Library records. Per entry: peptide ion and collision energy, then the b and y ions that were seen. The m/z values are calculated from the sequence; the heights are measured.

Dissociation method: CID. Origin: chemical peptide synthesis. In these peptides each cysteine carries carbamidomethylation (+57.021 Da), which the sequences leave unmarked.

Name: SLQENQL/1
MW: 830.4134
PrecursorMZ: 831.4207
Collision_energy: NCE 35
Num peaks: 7
329.182 40 b3
374.203 70 y3
458.225 80 b4
503.246 70 y4
572.267 260 b5
631.305 300 y5
700.326 999 b6

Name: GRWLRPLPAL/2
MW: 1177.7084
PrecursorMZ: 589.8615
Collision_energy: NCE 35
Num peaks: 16
214.130 227 b2
300.192 999 y3
335.201 91 b5^2
383.727 182 b6^2
400.209 91 b3
413.276 45 y4
440.269 409 b7^2
488.796 136 b8^2
510.329 726 y5
513.293 136 b4
524.314 772 b9^2
561.351 454 y9^2
666.430 318 y6
669.394 363 b5
779.514 363 y7
965.593 954 y8

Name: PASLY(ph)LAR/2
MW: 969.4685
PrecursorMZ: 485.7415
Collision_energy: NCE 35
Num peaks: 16
169.097 190 b2
175.119 50 y1
246.156 60 y2
256.129 120 b3
358.181 20 y5^2
359.240 90 y3
369.213 40 b4
401.697 90 y6^2
437.215 60 y7^2
602.270 340 y4
612.243 40 b5
715.354 210 y5
725.327 40 b6
796.364 50 b7
802.386 999 y6
873.423 230 y7